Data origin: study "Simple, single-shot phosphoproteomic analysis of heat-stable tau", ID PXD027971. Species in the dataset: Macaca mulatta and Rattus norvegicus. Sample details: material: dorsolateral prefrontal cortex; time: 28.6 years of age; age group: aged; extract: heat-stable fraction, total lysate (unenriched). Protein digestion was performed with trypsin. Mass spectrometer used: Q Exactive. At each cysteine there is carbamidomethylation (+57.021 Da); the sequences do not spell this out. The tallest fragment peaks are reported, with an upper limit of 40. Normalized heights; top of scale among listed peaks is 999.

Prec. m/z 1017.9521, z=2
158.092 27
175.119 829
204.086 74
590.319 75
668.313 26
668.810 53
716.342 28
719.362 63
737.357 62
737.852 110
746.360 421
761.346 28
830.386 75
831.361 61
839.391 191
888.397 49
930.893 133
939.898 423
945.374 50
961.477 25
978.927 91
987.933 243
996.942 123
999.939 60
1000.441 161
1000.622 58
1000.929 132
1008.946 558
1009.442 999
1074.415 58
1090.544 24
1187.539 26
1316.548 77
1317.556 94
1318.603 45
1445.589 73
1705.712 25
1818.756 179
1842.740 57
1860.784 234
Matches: {"[Acetyl]-AEDADMRNELEEMQRR": "fairly high, 85%"}
PTMs: acetylation on the N-terminus
Calculated mass: 2033.8895 Da
Bond coverage: 7 of 15
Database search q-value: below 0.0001
Precursor neutral mass: 2033.890 Da
Order not fixed by the main ion series: A1-D3, A4-D5, M6-N8, L10-E11, M13-R15
Explained peaks: 1009.442: precursor-NH3 2+, 175.119: y1, 1008.946: precursor-H2O 2+, 746.360: y11 2+, 1860.784: b15, 839.391: y13 2+, 930.893: b15 2+, 737.852: y11-NH3 2+, 1317.556: b11 M+1, 1316.548: b11, 590.319: y4, 830.386: y6-H2O, 1445.589: b12, 719.362: y5, 737.357: y11-H2O 2+, 1074.415: b9, 945.374: b8, 888.397: y14-NH3 2+, 158.092: y1-NH3, 1187.539: y9-NH3, 961.477: y7, 1090.544: y8